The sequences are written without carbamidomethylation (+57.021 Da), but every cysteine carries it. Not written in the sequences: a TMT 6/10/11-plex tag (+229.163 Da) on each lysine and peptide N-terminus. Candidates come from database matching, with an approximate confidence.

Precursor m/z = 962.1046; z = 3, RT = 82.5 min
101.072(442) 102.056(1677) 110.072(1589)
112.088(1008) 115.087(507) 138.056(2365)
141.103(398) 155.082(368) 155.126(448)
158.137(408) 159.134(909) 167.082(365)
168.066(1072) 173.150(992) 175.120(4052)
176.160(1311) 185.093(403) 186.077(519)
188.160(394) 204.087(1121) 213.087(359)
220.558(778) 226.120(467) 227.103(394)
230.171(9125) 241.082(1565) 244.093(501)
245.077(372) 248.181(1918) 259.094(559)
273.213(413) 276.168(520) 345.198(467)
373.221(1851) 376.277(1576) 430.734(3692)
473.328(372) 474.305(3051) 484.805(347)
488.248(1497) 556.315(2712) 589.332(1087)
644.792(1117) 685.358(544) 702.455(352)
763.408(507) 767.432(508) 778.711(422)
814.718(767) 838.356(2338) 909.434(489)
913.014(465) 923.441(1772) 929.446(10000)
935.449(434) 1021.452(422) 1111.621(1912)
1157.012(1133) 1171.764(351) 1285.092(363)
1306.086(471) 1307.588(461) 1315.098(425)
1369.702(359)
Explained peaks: 175.120 [y1] | 276.168 [y2] | 474.305 [y4] | 589.332 [y5] | 373.221 [y6++] | 430.734 [y7++] | 488.248 [y8++] | 345.198 [b1] | 702.455 [b2] | 1111.621 [b5] | 556.315 [b5++] | 1369.702 [b7] | 685.358 [b7++] | 644.792 [y11-H3PO4++] | 838.356 [y14-H3PO4++] | 1021.452 [b13-H3PO4++] | 1157.012 [b15-H3PO4++] | 929.446 [parent-H3PO4+++] | 241.082 [internal-EE-H2O] | 245.077 [internal-DE] | 259.094 [internal-EE] | 767.432 [internal-KFFD] | 102.056 [imm(E)] | 112.088 [imm(R-NH3)] | 230.171 [tag ion]
Likeliest peptide: DKFFDEEES[Phospho]EDDDRDVVTR (confidence 99%)
Molecular formula: C113[13C]8H185N28[15N]2O49P; Bond coverage: 11 of 18; Protein match: Outer dynein arm-docking complex subunit 3 (ODAD3, Q8BSN3); Protein's organism: Mus musculus; Order not fixed by the main ion series: F3-D5, E8-D11

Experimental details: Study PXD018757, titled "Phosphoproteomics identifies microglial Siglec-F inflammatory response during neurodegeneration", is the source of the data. The sample analysed here came from Mus musculus. Protein digestion was performed with trypsin. Spectra were acquired by HCD fragmentation.